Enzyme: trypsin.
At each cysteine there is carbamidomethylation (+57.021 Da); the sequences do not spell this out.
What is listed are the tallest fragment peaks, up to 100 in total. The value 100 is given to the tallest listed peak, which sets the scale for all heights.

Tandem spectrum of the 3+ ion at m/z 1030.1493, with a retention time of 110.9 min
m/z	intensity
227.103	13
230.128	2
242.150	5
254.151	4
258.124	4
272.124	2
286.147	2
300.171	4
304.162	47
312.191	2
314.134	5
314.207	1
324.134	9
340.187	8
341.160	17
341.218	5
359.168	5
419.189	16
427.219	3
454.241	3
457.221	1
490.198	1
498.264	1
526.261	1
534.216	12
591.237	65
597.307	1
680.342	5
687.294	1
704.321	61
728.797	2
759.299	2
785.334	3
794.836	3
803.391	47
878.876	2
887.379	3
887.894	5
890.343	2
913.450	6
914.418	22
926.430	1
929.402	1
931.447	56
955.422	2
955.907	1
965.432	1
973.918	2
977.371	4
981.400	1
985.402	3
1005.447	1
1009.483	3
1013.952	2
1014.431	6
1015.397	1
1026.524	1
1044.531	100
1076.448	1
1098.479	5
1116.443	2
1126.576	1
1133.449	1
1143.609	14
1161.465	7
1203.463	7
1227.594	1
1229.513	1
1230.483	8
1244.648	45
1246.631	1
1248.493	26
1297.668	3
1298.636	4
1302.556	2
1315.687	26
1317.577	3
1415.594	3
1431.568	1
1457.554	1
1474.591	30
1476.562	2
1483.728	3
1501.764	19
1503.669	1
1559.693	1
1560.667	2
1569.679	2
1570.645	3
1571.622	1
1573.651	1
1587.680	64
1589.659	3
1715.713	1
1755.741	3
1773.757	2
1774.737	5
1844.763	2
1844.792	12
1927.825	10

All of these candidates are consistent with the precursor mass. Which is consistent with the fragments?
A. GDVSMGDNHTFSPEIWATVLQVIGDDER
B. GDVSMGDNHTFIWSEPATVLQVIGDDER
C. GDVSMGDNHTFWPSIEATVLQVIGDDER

Which one? A, GDVSMGDNHTFSPEIWATVLQVIGDDER. b and y ion matches: 21 for A, 17 for B and 17 for C.

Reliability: secure, 99%
Interpreted peaks:
y2 304.162
y3 419.189
y4 534.216
y5 591.237
y6 704.321
y7 803.391
y8 931.447
y9 1044.531
y10 1143.609
y11 1244.648
y12 1315.687
y13 1501.764
b3 272.124
b5 490.198
b11 1161.465
b12 1248.493
b14 1474.591
b15 1587.680
b16 1773.757
b16++ 887.379
b17 1844.792
y6-NH3 687.294
y8-NH3 914.418
y8-H2O++ 457.221
y9-H2O 1026.524
y10-NH3 1126.576
y12-H2O 1297.668
b12-H2O 1230.483
b14-NH3 1457.554
b14-H2O++ 728.797
b15-NH3 1570.645
b15-H2O++ 785.334
b16-H2O 1755.741
b18-H2O 1927.825
b19-H2O++ 1013.952
internal PE 227.103
internal WA-CO 230.128
internal LQ 242.150
internal WA 258.124
internal IW 300.171
internal SPE 314.134
internal TVL 314.207
internal PEI 340.187
internal WAT-H2O 341.160
internal VLQ 341.218
internal WAT 359.168
internal SPEI 427.219
internal PEIWA 597.307